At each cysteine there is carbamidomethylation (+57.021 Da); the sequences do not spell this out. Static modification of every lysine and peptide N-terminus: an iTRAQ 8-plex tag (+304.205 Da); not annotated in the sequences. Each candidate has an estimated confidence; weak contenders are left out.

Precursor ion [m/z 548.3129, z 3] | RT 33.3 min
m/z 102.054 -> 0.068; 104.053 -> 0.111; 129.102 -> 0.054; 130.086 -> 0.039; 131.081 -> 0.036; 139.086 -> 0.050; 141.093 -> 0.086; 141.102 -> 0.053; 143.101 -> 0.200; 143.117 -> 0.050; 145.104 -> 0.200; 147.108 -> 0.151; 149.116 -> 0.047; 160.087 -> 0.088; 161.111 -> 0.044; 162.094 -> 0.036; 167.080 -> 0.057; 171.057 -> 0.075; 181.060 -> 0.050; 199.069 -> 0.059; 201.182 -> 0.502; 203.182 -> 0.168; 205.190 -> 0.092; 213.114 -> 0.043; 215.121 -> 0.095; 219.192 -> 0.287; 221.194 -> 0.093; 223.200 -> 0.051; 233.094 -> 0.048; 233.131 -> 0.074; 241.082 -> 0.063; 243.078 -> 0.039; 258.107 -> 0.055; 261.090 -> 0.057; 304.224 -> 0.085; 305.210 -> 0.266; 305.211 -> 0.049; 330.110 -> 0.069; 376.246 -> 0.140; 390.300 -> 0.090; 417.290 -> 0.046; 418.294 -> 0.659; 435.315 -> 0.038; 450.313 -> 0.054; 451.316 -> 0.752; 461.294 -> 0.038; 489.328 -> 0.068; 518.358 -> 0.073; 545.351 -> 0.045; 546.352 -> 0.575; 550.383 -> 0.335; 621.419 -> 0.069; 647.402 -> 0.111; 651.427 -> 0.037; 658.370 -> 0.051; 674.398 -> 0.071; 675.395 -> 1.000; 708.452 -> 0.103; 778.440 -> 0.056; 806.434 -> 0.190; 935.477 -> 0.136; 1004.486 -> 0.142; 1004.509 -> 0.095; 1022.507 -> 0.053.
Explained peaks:
y1 +K	451.316
y2 +V	550.383
y3 +A	621.419
y4 +S	708.452
b1 +L	418.294
b2 +Q	546.352
b3 +E	675.395
b4 +M	806.434
b5 +E	935.477
b6 +S	1022.507
b3-NH3	658.370
a1	390.300
a2	518.358
a3	647.402
a4	778.440
EM-CO internal	233.094
EM-H2O internal	243.078
QE internal	258.107
EM internal	261.090
immonium E	102.054
immonium M	104.053
whole tag	305.211
Proposed sequence: LQEMESAVK (99%)
Mods: only the fixed ones | Calculated monoisotopic mass: 1641.9221 Da | Precursor error: -3.2 ppm | Explained intensity: 54% | Source protein: Myosin-9 (Myh9, Q8VDD5) | Position in protein: 1794-1802 | Taxon: Mus musculus | Neutral mass: 1641.917 Da

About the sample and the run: The sample derives from Mus musculus. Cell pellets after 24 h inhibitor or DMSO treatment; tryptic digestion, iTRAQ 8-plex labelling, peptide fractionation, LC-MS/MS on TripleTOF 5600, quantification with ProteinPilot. Conditions of this sample: material: cultured fibroblast cells; time: 24 h treatment; medium: DMEM with 10% fetal bovine serum; mixed in run: normal NIH-3T3 and Ras-transformed NIH-3T3 cells treated with vehicle (DMSO), geldanamycin, PU-H71 or pochoxime A. Digest: trypsin. Note that the instrument was TripleTOF 5600.